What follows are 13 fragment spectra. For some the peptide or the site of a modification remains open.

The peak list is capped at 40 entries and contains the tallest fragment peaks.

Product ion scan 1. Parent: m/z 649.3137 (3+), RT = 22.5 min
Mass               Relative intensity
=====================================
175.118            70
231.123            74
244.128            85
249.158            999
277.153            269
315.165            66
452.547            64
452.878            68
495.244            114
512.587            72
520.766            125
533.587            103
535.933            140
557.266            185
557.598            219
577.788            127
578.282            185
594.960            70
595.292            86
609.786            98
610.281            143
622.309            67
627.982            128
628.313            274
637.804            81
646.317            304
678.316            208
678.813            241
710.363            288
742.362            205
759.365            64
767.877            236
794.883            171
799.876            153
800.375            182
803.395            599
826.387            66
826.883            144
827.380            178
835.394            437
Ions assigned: 175.12 -> y1+, 609.79 -> y10++, 678.32 -> y11++, 742.36 -> y12++, 799.88 -> y13++, 533.59 -> y13+++, 835.39 -> y14++, 557.27 -> y14+++, 594.96 -> y15+++, 277.15 -> b2+, 826.39 -> y14-H2O++, 826.88 -> y14-NH3++, 710.36 -> b6-H2O+, 249.16 -> a2+, 244.13 -> int DK, 315.17 -> int K[+57.0215]E, 557.60 -> y14+++ iso1, 595.29 -> y15+++ iso1, 678.81 -> y11++ iso1, 800.38 -> y13++ iso1, 827.38 -> y14-NH3++ iso1
Potential peptides: {"YIADKHNMLGGC[+57.0215]PK[+57.0215]ER": 0.20, "YIADKHNM[+57.0215]LGGC[+57.0215]PKER": 0.15}

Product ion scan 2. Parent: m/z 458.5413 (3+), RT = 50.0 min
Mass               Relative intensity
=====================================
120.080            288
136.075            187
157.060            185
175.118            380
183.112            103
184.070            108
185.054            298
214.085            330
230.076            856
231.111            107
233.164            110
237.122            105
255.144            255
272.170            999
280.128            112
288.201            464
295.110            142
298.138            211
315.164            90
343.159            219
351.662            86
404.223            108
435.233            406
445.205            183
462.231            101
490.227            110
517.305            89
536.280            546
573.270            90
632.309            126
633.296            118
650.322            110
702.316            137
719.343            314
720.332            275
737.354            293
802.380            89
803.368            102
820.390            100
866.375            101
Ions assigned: 175.12 -> y1+, 272.17 -> y2+, 435.23 -> y3+, 536.28 -> y4+, 650.32 -> y5+, 737.35 -> y6+, 230.08 -> b2+, 343.16 -> b3+, 490.23 -> b4+, 255.14 -> y2-NH3+, 632.31 -> y5-H2O+, 633.30 -> y5-NH3+, 719.34 -> y6-H2O+, 720.33 -> y6-NH3+, 820.39 -> y7-CH4SO+, 866.38 -> y7-H2O+, 315.16 -> a3+, 462.23 -> a4+, 295.11 -> int FM[+15.9949], 120.08 -> imm(F), 136.08 -> imm(Y)
Potential peptides: {"N[+0.9840]NIFM[+15.9949]SNTYPR": 0.60, "NN[+0.9840]IFM[+15.9949]SNTYPR": 0.40}
Protein: Myeloperoxidase (Mpo, P11247)

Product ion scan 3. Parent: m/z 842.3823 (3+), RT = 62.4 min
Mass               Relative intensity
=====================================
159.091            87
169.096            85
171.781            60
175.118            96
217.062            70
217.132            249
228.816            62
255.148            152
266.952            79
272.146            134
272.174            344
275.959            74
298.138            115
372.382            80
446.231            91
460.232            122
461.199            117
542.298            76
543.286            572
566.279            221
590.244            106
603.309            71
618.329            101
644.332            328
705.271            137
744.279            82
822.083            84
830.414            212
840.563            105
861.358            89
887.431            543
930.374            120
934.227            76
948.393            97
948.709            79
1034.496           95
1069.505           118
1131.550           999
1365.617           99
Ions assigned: 175.12 -> y1+, 446.23 -> y4+, 543.29 -> y5+, 272.15 -> y5++, 644.33 -> y6+, 830.41 -> y7+, 887.43 -> y8+, 1034.50 -> y9+, 1131.55 -> y10+, 566.28 -> y10++, 1365.62 -> y12+, 272.17 -> a2+, 169.10 -> int PA, 298.14 -> int PAE, 461.20 -> int PAEY, 590.24 -> int PAEYE, 705.27 -> int PAEYED, 159.09 -> imm(W)
Potential peptides: {"WLPAEYEDGVSM[+15.9949]PFGWTPGVN[+0.9840]R": 0.80}

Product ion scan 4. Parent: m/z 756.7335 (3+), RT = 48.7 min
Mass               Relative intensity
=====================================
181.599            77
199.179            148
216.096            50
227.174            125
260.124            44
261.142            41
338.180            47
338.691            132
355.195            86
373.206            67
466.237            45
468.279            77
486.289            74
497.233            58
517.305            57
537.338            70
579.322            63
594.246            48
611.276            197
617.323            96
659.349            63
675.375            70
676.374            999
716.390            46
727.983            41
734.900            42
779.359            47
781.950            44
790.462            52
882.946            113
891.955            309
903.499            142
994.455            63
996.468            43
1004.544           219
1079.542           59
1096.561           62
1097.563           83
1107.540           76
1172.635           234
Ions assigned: no ion series assigned
Potential peptides: none found

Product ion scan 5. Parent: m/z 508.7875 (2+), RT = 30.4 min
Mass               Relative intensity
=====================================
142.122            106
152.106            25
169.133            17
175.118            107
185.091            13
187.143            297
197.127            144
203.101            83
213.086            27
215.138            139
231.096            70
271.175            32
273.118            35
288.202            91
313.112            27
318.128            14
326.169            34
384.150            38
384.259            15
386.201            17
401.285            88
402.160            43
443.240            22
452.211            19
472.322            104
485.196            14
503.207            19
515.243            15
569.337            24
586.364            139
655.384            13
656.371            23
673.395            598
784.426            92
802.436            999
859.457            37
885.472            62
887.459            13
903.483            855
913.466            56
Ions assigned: 175.12 -> y1+, 288.20 -> y2+, 401.29 -> y3+, 472.32 -> y4+, 586.36 -> y5+, 673.40 -> y6+, 802.44 -> y7+, 903.48 -> y8+, 215.14 -> b2+, 271.18 -> y2-NH3+, 384.26 -> y3-NH3+, 569.34 -> y5-NH3+, 655.38 -> y6-H2O+, 656.37 -> y6-NH3+, 784.43 -> y7-H2O+, 885.47 -> y8-H2O+, 443.24 -> y8-H2O++, 197.13 -> b2-H2O+, 326.17 -> b3-H2O+, 187.14 -> a2+, 203.10 -> int TQ[+0.9840]-CO, 213.09 -> int TQ[+0.9840]-H2O, 231.10 -> int TQ[+0.9840], 273.12 -> int SNA, 318.13 -> int TQ[+0.9840]S, 386.20 -> int SNAI, 402.16 -> int Q[+0.9840]SNA
Potential peptides: {"ITQ[+0.9840]SNAILR": 0.99}
Molecular formula: C43H77N13O15

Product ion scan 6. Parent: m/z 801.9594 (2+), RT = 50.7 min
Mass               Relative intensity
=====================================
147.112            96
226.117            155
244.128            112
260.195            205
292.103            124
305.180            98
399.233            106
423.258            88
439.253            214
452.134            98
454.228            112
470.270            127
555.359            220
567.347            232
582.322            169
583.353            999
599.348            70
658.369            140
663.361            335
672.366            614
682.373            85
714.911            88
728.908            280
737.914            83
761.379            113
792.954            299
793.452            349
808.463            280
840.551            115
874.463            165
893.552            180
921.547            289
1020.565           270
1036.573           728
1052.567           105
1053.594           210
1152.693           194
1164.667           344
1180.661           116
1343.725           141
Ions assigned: no ion series assigned
Potential peptides: unidentified

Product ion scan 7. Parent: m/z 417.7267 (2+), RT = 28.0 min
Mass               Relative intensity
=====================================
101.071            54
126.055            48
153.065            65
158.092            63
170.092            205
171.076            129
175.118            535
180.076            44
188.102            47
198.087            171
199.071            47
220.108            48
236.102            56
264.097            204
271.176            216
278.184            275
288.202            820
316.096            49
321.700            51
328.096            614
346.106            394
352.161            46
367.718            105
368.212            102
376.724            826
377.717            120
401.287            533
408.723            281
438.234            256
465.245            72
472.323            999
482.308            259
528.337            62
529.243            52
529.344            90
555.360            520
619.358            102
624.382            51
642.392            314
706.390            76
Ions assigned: 175.12 -> y1+, 288.20 -> y2+, 401.29 -> y3+, 472.32 -> y4+, 619.36 -> y5+, 706.39 -> y6+, 158.09 -> y1-NH3+, 271.18 -> y2-NH3+, 555.36 -> y5-CH4SO+, 642.39 -> y6-CH4SO+, 198.09 -> b2-H2O+, 199.07 -> b2-NH3+, 346.11 -> b3-NH3+, 529.24 -> b5-H2O+, 101.07 -> a1+, 188.10 -> a2+, 408.72 -> precursor-H2O++
Potential peptides: {"QSM[+15.9949]AIIR": 0.99}
Molecular formula: C34H63N11O11S; Protein: Glutathione S-transferase class-mu 26 kDa isozyme (P08515)

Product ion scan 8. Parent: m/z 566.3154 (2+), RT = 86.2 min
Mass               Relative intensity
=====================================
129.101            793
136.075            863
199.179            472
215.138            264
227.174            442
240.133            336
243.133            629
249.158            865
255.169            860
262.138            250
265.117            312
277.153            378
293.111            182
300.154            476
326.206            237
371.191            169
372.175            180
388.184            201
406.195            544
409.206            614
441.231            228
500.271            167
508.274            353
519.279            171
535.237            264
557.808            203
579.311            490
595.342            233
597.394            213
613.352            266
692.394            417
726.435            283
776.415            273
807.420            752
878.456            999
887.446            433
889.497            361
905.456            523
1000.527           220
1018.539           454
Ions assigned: 500.27 -> y4+, 905.46 -> y7+, 1018.54 -> y8+, 227.17 -> b2+, 129.10 -> y1-H2O+, 240.13 -> y2-H2O+, 388.18 -> y6-NH3++, 887.45 -> y7-H2O+, 1000.53 -> y8-H2O+, 199.18 -> a2+, 557.81 -> precursor-NH3++, 406.20 -> int LEY, 519.28 -> int LLEY, 535.24 -> int EYLE, 136.08 -> imm(Y)
Potential peptides: {"LLLEYLEE[-18.0106]K": 0.35}

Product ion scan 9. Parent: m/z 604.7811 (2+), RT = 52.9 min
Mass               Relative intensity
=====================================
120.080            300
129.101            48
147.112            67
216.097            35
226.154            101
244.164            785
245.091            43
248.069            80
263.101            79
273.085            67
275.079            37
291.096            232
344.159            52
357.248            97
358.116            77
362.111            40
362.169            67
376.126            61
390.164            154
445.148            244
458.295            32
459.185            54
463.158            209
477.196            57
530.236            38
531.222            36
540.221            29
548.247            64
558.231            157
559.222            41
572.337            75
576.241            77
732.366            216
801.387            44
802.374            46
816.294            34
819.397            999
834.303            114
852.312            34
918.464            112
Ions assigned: 147.11 -> y1+, 244.16 -> y2+, 357.25 -> y3+, 458.30 -> y4+, 572.34 -> y5+, 732.37 -> y6+, 819.40 -> y7+, 918.46 -> y8+, 291.10 -> b2+, 390.16 -> b3+, 477.20 -> b4+, 852.31 -> b7+, 129.10 -> y1-H2O+, 226.15 -> y2-H2O+, 801.39 -> y7-H2O+, 802.37 -> y7-NH3+, 273.09 -> b2-H2O+, 459.19 -> b4-H2O+, 834.30 -> b7-H2O+, 263.10 -> a2+, 362.17 -> a3+, 216.10 -> int NT, 248.07 -> int SC[+57.0215], 275.08 -> int C[+57.0215]N, 358.12 -> int C[+57.0215]NT-H2O, 362.11 -> int SC[+57.0215]N, 376.13 -> int C[+57.0215]NT, 463.16 -> int SC[+57.0215]NT, 120.08 -> imm(F)
Potential peptides: {"[+27.9949]-DFVSC[+57.0215]NTLPK": 0.85}
Molecular formula: C52H81N13O18S; Protein: Myeloperoxidase (Mpo, P11247)

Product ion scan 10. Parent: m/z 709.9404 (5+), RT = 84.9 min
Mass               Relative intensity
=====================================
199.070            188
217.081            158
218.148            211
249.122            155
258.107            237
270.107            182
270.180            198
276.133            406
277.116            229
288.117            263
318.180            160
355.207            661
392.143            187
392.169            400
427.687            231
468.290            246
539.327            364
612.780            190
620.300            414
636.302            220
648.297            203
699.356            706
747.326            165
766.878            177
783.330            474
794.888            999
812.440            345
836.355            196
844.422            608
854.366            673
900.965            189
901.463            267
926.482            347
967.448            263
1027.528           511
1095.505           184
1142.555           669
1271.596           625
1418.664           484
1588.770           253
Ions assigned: 218.15 -> y2+, 355.21 -> y3+, 468.29 -> y4+, 539.33 -> y5+, 699.36 -> y6+, 812.44 -> y7+, 926.48 -> y8+, 1027.53 -> y9+, 1142.56 -> y10+, 1271.60 -> y11+, 636.30 -> y11++, 1418.66 -> y12+, 1588.77 -> y14+, 794.89 -> y14++, 844.42 -> y15++, 900.97 -> y16++, 276.13 -> b2+, 620.30 -> b6+, 783.33 -> b7+, 854.37 -> b8+, 967.45 -> b9+, 1095.51 -> b10+, 836.36 -> b8-H2O+, 199.07 -> int SE-H2O, 217.08 -> int SE, 249.12 -> int FE-CO, 258.11 -> int QE, 270.11 -> int EAS-H2O, 270.18 -> int LVG, 277.12 -> int FE, 288.12 -> int EAS, 318.18 -> int GLF, 392.14 -> int FED, 901.46 -> y16++ iso1
Potential peptides: {"FQSSAVM[+31.9898]ALQEASEAYLVGLFEDTNLC[+57.0215]AIHAK": 0.90}
Molecular formula: C155H241N39O52S2

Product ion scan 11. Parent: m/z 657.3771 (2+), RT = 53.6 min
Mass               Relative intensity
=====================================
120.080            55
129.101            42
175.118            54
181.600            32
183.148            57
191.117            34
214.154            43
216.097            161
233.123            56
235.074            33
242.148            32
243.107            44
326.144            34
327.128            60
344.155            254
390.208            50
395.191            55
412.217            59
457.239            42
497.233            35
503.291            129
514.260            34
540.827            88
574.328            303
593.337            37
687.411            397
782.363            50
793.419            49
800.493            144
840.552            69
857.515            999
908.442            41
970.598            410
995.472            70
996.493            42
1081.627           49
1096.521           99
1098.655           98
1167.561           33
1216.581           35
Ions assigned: 175.12 -> y1+, 390.21 -> y3+, 503.29 -> y4+, 574.33 -> y5+, 687.41 -> y6+, 800.49 -> y7+, 857.52 -> y8+, 970.60 -> y9+, 1098.66 -> y10+, 216.10 -> b2+, 344.16 -> b3+, 457.24 -> b4+, 514.26 -> b5+, 1081.63 -> y10-NH3+, 540.83 -> y10-H2O++, 326.14 -> b3-H2O+, 327.13 -> b3-NH3+, 497.23 -> b5-NH3+, 214.15 -> int QL-CO, 242.15 -> int QL, 243.11 -> int NQ
Potential peptides: {"TNQLGLLAINTR": 0.99}
Molecular formula: C56H100N18O18; Protein: Myeloperoxidase (Mpo, P11247)

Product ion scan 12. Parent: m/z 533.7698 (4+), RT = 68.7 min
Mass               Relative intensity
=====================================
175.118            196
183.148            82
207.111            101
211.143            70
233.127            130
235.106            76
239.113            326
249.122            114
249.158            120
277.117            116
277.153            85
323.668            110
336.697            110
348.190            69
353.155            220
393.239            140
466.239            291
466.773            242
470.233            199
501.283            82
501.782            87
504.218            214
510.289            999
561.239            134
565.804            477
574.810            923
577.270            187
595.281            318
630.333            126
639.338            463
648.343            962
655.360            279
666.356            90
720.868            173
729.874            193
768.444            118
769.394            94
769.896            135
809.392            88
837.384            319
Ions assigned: 175.12 -> y1+, 336.70 -> y5++, 393.24 -> y6++, 466.77 -> y7++, 510.29 -> y8++, 565.80 -> y9++, 639.34 -> y10++, 720.87 -> y11++, 769.39 -> y12++, 239.11 -> b2+, 353.16 -> b3+, 466.24 -> b4+, 595.28 -> b5+, 655.36 -> y5-NH3+, 768.44 -> y6-NH3+, 501.28 -> y8-H2O++, 630.33 -> y10-H2O++, 577.27 -> b5-H2O+, 837.38 -> b7-H2O+, 207.11 -> int SF-CO, 235.11 -> int SF, 348.19 -> int SFI, 501.78 -> y8-H2O++ iso1, 769.90 -> y12++ iso1
Potential peptides: {"THNLEPYFE[-18.0106]SFINNLRR": 0.55, "THNLEPYFES[-18.0106]FINNLRR": 0.25}

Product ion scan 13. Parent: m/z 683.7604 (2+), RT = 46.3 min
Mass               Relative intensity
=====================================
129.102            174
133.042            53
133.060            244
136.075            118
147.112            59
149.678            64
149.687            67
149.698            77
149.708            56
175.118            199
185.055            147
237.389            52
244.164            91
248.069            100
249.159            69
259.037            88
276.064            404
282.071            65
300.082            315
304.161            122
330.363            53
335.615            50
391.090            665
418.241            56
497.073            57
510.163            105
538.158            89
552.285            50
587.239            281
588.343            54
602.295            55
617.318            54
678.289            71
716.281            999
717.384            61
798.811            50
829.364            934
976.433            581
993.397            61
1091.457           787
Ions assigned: 175.12 -> y1+, 304.16 -> y2+, 587.24 -> y5+, 716.28 -> y6+, 829.36 -> y7+, 976.43 -> y8+, 1091.46 -> y9+, 276.06 -> b2+, 391.09 -> b3+, 538.16 -> b4+, 248.07 -> a2+, 510.16 -> a4+, 133.04 -> imm(C(cam))
Potential peptides: {"DC[+57.0215]DFLED[-18.0106]GEER": 0.55, "DC[+57.0215]DFLEDGE[-18.0106]ER": 0.30}
Protein: Neutrophilic granule protein (Ngp, O08692)

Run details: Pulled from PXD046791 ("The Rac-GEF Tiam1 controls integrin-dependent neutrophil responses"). Sample from Mus musculus. The study asks how the Rac-GEF Tiam1 controls neutrophil adhesion, migration and effector responses. Proteins binding nucleotide-free GST-Rac1-G15A were pulled down from fMLP-stimulated wild type and Tiam1 knockout mouse neutrophils and identified by mass spectrometry. Conditions of this sample: material: neutrophils; treatment: fMLP; bait GST-Rac1-G15A; extract: GST-Rac1-G15A pull-down, high-pH reversed-phase fractions. Digested with trypsin. Spectra from Orbitrap Fusion Lumos, fragmentation method HCD.